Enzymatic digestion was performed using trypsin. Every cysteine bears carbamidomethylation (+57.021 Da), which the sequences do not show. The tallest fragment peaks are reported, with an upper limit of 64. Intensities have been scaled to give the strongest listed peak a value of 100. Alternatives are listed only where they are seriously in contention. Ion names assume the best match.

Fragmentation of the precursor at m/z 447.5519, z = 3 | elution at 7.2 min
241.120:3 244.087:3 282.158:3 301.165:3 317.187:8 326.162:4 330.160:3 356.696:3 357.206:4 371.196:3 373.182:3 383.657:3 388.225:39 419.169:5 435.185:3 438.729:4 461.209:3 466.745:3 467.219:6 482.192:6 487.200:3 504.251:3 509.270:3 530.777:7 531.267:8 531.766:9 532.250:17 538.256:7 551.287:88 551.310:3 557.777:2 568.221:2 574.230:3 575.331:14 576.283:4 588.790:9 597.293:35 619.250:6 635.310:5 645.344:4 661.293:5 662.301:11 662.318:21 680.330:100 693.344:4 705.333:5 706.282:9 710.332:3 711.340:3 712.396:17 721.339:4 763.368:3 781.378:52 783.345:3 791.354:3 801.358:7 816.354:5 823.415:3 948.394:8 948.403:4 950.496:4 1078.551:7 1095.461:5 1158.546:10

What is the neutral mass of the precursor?
1339.634 Da, i.e. (m/z − 1.00728) × 3.

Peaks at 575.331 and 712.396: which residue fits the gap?
The difference is 137.065, which corresponds to histidine (H), residue mass 137.059.

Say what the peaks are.
575.331: y5+ | 712.396: y6+ +H | 356.696: y6++ | 950.496: y8+ +TH | 1078.551: y9+ +Q | 597.293: y10++ +D | 383.657: b6++ | 1095.461: b9+ +SLE | 357.206: y3-H2O+ | 466.745: y8-H2O++ | 530.777: y9-H2O++ | 531.267: y9-NH3++ | 531.766: y9-NH3++ isotope

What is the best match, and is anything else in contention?
FDQTHHSLEVK (99%)

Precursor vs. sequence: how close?
Expected m/z 447.5580; deviation -13.5 ppm.